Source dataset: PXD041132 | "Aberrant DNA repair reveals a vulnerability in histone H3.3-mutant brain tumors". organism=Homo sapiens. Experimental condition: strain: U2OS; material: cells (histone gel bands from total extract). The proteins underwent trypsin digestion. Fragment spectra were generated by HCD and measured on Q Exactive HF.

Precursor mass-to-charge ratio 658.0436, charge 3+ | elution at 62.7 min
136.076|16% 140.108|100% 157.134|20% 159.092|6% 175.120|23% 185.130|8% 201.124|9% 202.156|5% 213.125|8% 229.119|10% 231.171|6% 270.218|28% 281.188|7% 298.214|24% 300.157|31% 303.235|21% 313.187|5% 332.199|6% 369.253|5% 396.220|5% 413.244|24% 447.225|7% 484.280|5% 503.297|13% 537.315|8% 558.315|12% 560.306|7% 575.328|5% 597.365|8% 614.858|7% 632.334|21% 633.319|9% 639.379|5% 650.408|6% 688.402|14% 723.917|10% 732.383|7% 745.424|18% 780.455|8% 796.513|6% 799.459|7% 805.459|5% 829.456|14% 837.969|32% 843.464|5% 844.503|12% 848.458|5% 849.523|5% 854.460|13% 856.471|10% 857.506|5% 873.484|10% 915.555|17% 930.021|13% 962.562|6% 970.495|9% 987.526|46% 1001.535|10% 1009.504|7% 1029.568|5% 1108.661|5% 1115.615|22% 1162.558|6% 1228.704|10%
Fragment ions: 157.134 internal LA-CO, 175.120 y1, 185.130 internal LA, 201.124 internal SL, 229.119 internal DL, 270.218 a2, 281.188 b2-NH3, 298.214 b2, 300.157 internal K(+56.03)D, 332.199 internal LAF, 396.220 b3-NH3, 413.244 b3, 447.225 internal DLAF, 484.280 internal K(+56.03)DLA, 503.297 y4, 558.315 y9++, 597.365 b5, 614.858 y10++, 632.334 y5, 723.917 y12++, 745.424 y6, 780.455 y13++, 829.456 y14-NH3++, 837.969 y14++, 857.506 b7, 873.484 y7, 930.021 y15++, 970.495 y8-NH3, 987.526 y8, 1115.615 y9, 1228.704 y10
Putative IDs:
#1 LK(+56.03)DLAFLKNQLESLQR [very likely]
Cleavages seen: 13 of 15
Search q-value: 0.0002
Taxon: Homo sapiens
Stretches of unproven order: S13-Q15